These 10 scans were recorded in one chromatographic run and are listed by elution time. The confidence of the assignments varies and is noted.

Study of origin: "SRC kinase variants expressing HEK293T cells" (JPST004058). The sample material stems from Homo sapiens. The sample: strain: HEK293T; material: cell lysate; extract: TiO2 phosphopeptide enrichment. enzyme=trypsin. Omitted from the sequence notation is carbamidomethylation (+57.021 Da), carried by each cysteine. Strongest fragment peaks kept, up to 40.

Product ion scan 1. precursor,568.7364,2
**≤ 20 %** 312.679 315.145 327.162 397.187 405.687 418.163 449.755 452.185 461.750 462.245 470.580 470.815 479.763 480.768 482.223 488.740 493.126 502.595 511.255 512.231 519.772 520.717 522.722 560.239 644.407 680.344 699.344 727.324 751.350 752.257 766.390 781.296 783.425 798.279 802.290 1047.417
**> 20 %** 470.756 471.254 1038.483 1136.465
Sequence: no reliable match

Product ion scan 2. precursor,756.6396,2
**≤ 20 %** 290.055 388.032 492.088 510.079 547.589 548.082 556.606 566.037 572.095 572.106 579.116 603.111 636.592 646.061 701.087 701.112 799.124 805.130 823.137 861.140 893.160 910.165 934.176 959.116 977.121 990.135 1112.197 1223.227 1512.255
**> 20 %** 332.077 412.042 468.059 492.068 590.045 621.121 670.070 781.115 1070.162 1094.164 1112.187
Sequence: unassigned

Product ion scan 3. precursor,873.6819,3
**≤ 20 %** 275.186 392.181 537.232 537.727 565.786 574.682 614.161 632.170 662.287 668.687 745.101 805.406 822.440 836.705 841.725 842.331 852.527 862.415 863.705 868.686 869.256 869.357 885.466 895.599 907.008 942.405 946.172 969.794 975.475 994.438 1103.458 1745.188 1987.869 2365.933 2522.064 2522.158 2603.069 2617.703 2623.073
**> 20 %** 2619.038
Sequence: none found

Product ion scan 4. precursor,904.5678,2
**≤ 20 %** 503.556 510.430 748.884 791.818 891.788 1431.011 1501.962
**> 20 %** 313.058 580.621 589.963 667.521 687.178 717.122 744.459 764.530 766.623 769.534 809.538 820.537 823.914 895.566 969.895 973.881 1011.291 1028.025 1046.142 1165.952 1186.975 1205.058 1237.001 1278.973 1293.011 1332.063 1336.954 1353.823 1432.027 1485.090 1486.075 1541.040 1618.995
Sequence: unknown

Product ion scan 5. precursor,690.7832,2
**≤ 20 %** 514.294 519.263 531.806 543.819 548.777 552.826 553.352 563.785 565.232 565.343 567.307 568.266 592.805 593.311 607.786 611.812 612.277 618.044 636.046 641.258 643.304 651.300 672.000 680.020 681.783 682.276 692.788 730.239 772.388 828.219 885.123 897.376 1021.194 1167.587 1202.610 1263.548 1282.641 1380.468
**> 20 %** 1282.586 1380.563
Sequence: no peptide assigned

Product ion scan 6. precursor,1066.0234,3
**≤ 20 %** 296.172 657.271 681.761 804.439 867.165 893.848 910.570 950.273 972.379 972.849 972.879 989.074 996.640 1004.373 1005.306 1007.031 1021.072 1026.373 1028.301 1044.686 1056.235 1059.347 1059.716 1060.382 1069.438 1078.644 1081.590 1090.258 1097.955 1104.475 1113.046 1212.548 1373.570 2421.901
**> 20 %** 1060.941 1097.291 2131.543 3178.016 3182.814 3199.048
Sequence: unknown

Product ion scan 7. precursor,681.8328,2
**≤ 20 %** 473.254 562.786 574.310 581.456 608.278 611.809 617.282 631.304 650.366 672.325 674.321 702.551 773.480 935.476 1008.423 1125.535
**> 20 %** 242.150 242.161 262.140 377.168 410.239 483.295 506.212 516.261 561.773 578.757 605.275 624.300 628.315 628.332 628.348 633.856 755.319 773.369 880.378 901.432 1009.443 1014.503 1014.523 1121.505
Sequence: LQLQM(+15.99)DNLESR
Match probability: 0.25
Competing matches: none found
Annotation:
- 242.150: b2
- 483.295: b4
- 880.378: y7
- 1008.423: y8
- 1121.505: y9

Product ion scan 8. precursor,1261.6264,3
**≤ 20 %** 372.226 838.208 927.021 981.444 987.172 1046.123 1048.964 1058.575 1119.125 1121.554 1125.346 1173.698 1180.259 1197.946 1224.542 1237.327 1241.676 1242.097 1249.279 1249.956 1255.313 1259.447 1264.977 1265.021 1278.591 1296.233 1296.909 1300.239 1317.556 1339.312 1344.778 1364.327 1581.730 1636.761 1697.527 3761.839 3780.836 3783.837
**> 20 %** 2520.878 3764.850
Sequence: no reliable match

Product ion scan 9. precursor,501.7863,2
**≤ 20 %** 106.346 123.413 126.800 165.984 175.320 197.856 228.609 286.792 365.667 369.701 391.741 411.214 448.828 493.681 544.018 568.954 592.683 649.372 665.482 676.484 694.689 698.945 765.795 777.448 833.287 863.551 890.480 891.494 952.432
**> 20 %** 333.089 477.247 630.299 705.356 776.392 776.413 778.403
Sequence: ILALDCGLK
Match probability: 0.35
Competing matches: none found
Annotation:
- 333.089: DCG internal
- 477.247: y4
- 705.356: y6
- 776.392: y7

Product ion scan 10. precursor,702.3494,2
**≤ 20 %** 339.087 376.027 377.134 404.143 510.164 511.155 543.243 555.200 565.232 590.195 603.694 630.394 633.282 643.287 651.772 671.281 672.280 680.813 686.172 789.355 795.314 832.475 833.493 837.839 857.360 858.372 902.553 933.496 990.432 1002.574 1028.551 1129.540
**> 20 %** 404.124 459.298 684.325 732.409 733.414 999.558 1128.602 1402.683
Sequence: unassigned